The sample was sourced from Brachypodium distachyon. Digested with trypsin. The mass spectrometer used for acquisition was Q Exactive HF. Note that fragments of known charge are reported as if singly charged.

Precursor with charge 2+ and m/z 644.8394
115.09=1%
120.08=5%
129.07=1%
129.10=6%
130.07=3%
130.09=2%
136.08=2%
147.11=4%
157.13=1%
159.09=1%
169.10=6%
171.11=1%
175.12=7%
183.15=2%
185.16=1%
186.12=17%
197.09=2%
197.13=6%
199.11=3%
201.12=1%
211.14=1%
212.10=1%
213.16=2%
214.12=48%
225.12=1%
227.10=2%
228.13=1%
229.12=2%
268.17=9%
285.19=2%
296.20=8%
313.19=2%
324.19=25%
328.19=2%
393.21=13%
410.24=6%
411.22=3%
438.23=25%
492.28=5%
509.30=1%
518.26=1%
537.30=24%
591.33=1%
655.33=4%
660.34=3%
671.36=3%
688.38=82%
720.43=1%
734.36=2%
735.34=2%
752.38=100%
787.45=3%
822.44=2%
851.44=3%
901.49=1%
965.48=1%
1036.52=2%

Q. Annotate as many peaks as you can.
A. 120.08 (immonium F), 175.12 (y1), 185.16 (int. IV-CO), 186.12 (int. VN-CO), 197.13 (a2), 213.16 (int. IV), 214.12 (int. VN), 225.12 (b2), 296.20 (a3), 313.19 (int. VNV), 324.19 (b3), 410.24 (a4), 438.23 (b4), 509.30 (a5), 537.30 (b5), 655.33 (y5), 688.38 (y6-CH4SO), 735.34 (y6-NH3), 752.38 (y6), 851.44 (y7), 901.49 (y8-CH4SO), 965.48 (y8)

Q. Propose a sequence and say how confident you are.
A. (-17.03)-QIVNVPSFM(+15.99)VR (prob. 0.99)